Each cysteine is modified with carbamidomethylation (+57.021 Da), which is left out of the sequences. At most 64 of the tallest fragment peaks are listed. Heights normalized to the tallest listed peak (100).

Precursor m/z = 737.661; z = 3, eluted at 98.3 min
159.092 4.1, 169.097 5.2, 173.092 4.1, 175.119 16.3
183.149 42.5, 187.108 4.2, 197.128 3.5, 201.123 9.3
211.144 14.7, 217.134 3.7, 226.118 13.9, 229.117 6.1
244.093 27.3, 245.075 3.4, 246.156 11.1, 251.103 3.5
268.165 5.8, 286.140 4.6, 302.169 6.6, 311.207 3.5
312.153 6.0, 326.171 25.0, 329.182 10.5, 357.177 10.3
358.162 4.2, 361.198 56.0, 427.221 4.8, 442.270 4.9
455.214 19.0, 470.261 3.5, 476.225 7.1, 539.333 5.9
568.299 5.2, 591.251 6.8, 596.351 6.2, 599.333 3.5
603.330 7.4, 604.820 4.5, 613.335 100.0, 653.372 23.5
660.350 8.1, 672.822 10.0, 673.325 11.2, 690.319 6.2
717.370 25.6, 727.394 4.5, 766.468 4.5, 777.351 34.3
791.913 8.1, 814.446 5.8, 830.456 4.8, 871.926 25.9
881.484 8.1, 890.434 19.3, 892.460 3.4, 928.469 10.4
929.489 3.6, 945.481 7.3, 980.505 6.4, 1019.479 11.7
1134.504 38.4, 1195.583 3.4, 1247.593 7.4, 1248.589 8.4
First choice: GADYDDCIENIDIGGPAM(+15.99)IR, strong, 90%
Formula: C91H143N25O35S2
Monoisotopic mass: 2209.9620 Da
Bond coverage: 7 of 19
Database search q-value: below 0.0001
Protein's organism: Ruegeria pomeroyi
Residues the ladder does not order: G1-D3, Y4-I11, P16-I19
Marked peaks: 175.119 is y(1) +R | 603.330 is y(5) | 302.169 is y(5)^2 | 660.350 is y(6) +G | 717.370 is y(7) +G | 830.456 is y(8) +I | 945.481 is y(9) +D | 244.093 is b(3) +GAD | 539.333 is y(5)-CH4SO | 596.351 is y(6)-CH4SO | 653.372 is y(7)-CH4SO | 881.484 is y(9)-CH4SO

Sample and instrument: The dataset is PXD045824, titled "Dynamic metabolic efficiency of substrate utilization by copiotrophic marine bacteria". Organisms in this study: Alteromonas macleodii and Ruegeria pomeroyi DSS-3. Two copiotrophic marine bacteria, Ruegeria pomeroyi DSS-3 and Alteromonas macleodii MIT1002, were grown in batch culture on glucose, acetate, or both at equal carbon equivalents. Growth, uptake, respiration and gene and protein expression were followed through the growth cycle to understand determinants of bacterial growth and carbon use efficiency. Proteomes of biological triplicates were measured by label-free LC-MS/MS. Conditions of this sample: strain: DSS-3; material: cells; medium: glucose + acetate. The proteins had been digested by trypsin. The mass spectrometer used for acquisition was Orbitrap Fusion.